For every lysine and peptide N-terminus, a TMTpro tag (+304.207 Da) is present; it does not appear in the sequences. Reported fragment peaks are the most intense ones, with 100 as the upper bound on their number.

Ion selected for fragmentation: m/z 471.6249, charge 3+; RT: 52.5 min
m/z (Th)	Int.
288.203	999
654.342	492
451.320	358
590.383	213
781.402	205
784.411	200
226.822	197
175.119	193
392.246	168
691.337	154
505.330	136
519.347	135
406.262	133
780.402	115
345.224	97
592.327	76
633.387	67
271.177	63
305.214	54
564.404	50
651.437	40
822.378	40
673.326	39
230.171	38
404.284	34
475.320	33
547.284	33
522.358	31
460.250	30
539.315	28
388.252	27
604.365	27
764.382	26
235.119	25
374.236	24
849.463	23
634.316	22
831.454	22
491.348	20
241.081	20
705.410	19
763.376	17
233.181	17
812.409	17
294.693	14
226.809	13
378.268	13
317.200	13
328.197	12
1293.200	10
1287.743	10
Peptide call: SIQESIK
Est. probability: 99%
Theoretical neutral mass: 1411.8532 Da | Mass error: -0.2 ppm | Intensity explained: 19% | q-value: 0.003 | From protein: enoyl-CoA hydratase (Bd1836, Q6MM12) | Location: 2-8 | Protein's organism: Bdellovibrio bacteriovorus
Peak assignments: 451.320 y1; 564.404 y2; 651.437 y3; 392.246 b1; 505.330 b2; 633.387 b3; 849.463 b5; 831.454 b5-H2O; 305.214 tag ion

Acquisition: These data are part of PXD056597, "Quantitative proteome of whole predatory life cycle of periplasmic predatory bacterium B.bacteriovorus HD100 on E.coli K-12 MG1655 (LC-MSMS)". Species: Bdellovibrio bacteriovorus HD100. Experimental condition: strain: HD100 and K-12 MG1655; material: cell pellet; genotype: wild type; medium: Ca/HEPES buffer. enzyme=trypsin. MS used: Orbitrap Fusion Lumos.